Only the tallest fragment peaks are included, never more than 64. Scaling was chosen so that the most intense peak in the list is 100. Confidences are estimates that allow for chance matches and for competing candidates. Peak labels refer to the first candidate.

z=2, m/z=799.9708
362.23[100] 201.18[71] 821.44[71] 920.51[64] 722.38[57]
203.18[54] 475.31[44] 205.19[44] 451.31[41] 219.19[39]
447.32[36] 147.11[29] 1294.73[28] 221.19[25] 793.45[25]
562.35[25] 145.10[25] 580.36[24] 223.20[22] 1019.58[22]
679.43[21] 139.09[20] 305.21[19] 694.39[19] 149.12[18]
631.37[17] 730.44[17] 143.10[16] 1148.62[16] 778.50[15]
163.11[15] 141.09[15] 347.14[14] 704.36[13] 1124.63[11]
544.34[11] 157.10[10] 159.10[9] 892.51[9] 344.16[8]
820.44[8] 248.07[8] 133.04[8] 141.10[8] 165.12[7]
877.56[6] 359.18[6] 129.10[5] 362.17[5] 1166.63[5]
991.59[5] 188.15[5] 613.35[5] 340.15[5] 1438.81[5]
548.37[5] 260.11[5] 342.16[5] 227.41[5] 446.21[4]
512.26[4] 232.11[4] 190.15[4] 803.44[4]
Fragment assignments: {"451.31": "y1 +K(itraq8)", "580.36": "y2 +E", "679.43": "y3 +V", "778.50": "y4 +V", "877.56": "y5 +V", "1124.63": "y7 +SC(cam)", "362.23": "b1 +(itraq8)-G", "475.31": "b2 +I", "562.35": "b3 +S", "722.38": "b4 +C(cam)", "821.44": "b5 +V", "920.51": "b6 +V", "1019.58": "b7 +V", "1148.62": "b8 +E", "544.34": "b3-H2O", "704.36": "b4-H2O", "803.44": "b5-H2O", "447.32": "a2", "694.39": "a4", "793.45": "a5", "991.59": "a7", "232.11": "int C(cam)V-CO", "260.11": "int C(cam)V", "347.14": "int SC(cam)V", "446.21": "int SC(cam)VV", "133.04": "imm. C(cam)", "305.21": "cleaved tag"}
Candidate: (itraq8)-GISC(cam)VVVEK(itraq8) (confidence 99%)
Formula: C56[13C]14H123N17[15N]2O20S
Calculated monoisotopic mass: 1597.9323 Da
Precursor error: -3.3 ppm
Intensity explained: 54%
Cleavages seen: 8 of 8
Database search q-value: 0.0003
Observed mass: 1597.927 Da
Order not fixed by the main ion series: none

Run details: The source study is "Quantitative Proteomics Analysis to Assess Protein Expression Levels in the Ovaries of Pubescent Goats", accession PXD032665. Species of origin: Capra hircus. The sample: strain: Anhui white goat; material: ovary; itraq mix: prepubertal and pubertal ovaries. Protein cleavage by trypsin. For these measurements the instrument was Q Exactive HF.